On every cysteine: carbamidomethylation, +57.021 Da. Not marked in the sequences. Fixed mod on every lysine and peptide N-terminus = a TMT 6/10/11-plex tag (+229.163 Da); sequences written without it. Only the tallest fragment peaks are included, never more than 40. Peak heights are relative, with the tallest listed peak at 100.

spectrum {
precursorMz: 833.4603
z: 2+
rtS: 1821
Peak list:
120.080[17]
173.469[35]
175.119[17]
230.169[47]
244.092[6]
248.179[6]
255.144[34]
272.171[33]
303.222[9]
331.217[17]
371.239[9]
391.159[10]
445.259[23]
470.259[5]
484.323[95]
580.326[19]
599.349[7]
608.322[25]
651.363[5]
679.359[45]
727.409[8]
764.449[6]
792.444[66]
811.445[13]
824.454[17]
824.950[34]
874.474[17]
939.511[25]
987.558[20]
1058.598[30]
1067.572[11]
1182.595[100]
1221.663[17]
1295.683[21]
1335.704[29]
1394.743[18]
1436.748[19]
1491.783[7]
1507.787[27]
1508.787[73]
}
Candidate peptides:
1) TNYALFQDIVPR	99%
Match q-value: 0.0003 | Protein: L-lactate dehydrogenase (CTHT_0055530, G0SC13) | Residues: 100-111 | Species: Chaetomium thermophilum | Precursor neutral mass: 1664.906 Da
Ions assigned: immonium F at 120.08; y1 at 175.12; cleaved tag at 230.17; internal QD at 244.09; y2-NH3 at 255.14; y2 at 272.17; a1 at 303.22; b1 at 331.22; y3 at 371.24; internal FQD at 391.16; b2 at 445.26; y4 at 484.32; a3 at 580.33; y5 at 599.35; b3 at 608.32; a4 at 651.36; b4 at 679.36; y6 at 727.41; a5 at 764.45; b5 at 792.44; parent-H2O++ at 824.45; parent-NH3++ at 824.95; y7 at 874.47; b6 at 939.51; y8 at 987.56; y9 at 1058.60; b7 at 1067.57; b8 at 1182.60; y10 at 1221.66; b9 at 1295.68; y11 at 1335.70; b10 at 1394.74

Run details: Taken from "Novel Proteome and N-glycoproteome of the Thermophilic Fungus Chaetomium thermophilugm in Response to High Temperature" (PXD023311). Origin (species): Thermochaetoides thermophila. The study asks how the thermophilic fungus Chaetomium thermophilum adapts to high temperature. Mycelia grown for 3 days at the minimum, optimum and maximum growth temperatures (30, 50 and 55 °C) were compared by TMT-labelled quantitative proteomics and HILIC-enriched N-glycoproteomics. Digestion: trypsin. The spectra come from Q Exactive Plus, and fragmentation was by HCD.